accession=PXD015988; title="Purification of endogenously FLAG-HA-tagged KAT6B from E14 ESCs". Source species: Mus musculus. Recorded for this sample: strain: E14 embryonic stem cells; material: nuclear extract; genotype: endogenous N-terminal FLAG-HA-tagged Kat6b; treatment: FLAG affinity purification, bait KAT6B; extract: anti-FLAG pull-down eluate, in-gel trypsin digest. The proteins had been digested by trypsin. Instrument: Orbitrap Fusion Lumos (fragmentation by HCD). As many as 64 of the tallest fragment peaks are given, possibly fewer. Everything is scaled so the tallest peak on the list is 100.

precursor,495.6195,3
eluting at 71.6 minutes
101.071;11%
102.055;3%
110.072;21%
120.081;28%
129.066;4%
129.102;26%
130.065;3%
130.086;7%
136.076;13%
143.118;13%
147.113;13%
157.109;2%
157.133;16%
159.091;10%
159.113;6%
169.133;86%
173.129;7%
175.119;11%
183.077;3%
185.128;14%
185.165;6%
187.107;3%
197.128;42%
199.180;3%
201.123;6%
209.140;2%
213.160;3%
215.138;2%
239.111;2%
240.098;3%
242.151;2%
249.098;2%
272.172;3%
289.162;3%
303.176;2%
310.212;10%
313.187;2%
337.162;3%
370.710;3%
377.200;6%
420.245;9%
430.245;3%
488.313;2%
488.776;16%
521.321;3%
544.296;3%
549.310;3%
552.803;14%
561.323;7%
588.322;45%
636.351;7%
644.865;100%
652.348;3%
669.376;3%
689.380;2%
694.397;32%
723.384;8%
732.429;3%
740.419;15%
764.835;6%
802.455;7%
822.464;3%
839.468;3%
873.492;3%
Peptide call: PVLAQHVAGPSRPR
Confidence in the match: high, 99%
Modifications: none
Chemical formula: C65H109N23O17
Precursor mass error: -0.3 ppm
Share of listed intensity explained: 71%
Bond coverage: 11 of 13
Source protein: Myb-binding protein 1A (Mybbp1a, Q7TPV4)
Position in protein: 1009-1022
Taxon: Mus musculus
Measured neutral mass: 1483.837 Da
Specificity: one end was not made by the enzyme
Assigned peaks:
ion	m/z
y12++	644.865
a2	169.133
y11++	588.322
b2	197.128
y13++	694.397
imm. H	110.072
y9++	488.776
internal LA-CO	157.133
y7	740.419
internal LA	185.128
y10++	552.803
y1	175.119
imm. Q	101.071
b3	310.212
y8++	420.245
y7-NH3	723.384
y12-NH3++	636.351
internal VL-CO	185.165
internal AG	129.066
y7++	370.710
y6	669.376
internal VL	213.160
y10-NH3++	544.296
b9	873.492
y2	272.172
internal AQH	337.162
y6-NH3	652.348
y12+++	430.245
y8-NH3	822.464
y1-H2O	157.109
internal LAQ	313.187